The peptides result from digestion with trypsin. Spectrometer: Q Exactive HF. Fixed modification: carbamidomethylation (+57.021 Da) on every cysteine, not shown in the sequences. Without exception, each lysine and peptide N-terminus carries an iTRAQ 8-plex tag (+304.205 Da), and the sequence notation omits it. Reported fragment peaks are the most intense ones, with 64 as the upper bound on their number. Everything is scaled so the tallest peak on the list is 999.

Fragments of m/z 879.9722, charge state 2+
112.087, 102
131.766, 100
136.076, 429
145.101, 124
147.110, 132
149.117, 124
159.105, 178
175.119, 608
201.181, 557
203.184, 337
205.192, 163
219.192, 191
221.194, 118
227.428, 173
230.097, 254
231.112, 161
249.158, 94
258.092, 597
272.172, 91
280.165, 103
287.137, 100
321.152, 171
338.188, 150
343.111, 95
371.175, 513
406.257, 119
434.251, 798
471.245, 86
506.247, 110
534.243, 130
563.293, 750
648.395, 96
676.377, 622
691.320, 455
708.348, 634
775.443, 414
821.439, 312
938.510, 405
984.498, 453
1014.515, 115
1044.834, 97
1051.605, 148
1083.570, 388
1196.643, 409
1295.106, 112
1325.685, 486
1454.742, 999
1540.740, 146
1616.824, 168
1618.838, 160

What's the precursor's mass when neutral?
1757.930 Da, the result of (m/z minus 1.00728) times 2.

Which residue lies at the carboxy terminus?
Arginine, written R.

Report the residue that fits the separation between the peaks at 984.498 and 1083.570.
The two peaks differ by 99.072; this matches valine (V), residue mass 99.068.

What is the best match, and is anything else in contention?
{"EELVYLPCIYR": "99%"}

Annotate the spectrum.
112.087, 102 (R-17 immonium)
131.766, 100 (unknown)
136.076, 429 (Y immonium)
145.101, 124 (unknown)
147.110, 132 (unknown)
149.117, 124 (unknown)
159.105, 178 (unknown)
175.119, 608 (y1)
201.181, 557 (unknown)
203.184, 337 (unknown)
205.192, 163 (unknown)
219.192, 191 (unknown)
221.194, 118 (unknown)
227.428, 173 (unknown)
230.097, 254 (internal-PC-28)
231.112, 161 (unknown)
249.158, 94 (unknown)
258.092, 597 (internal-PC)
272.172, 91 (unknown)
280.165, 103 (unknown)
287.137, 100 (unknown)
321.152, 171 (y2-17)
338.188, 150 (y2)
343.111, 95 (unknown)
371.175, 513 (internal-LPC)
406.257, 119 (a1)
434.251, 798 (b1)
471.245, 86 (unknown)
506.247, 110 (unknown)
534.243, 130 (unknown)
563.293, 750 (b2)
648.395, 96 (a3)
676.377, 622 (b3)
691.320, 455 (y5-17)
708.348, 634 (y5)
775.443, 414 (b4)
821.439, 312 (y6)
938.510, 405 (b5)
984.498, 453 (y7)
1014.515, 115 (unknown)
1044.834, 97 (unknown)
1051.605, 148 (b6)
1083.570, 388 (y8)
1196.643, 409 (y9)
1295.106, 112 (unknown)
1325.685, 486 (y10)
1454.742, 999 (unknown)
1540.740, 146 (unknown)
1616.824, 168 (unknown)
1618.838, 160 (unknown)

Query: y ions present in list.
y1, y2, y5, y6, y7, y8, y9 and y10.

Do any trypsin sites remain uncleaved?
Zero.

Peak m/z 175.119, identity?
The peak at m/z 175.119 is assigned to y1, which represents the last residue (R), charge 1+.